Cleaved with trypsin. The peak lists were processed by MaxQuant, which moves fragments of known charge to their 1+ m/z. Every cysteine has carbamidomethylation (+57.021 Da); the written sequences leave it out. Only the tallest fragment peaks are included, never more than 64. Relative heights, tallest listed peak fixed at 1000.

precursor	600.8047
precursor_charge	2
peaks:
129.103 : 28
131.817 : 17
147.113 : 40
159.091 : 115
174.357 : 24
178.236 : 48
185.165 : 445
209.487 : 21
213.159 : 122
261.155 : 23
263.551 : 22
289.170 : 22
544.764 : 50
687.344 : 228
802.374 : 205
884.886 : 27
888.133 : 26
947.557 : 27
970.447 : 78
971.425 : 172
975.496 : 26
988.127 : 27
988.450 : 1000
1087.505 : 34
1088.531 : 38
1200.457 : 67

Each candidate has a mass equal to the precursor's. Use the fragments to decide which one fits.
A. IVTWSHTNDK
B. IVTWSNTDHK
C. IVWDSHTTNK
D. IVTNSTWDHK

The answer is C. Series b and y, matched ions: 4 for A, 4 for B, 7 for C and 4 for D.

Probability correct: 99%
Assignments: 988.450: y8 | 185.165: a2 | 687.344: y6 | 802.374: y7 | 971.425: y8-NH3 | 213.159: b2 | 159.091: Imm-W | 970.447: y8-H2O | 147.113: y1 | 1087.505: y9 | 129.103: y1-H2O | 261.155: y2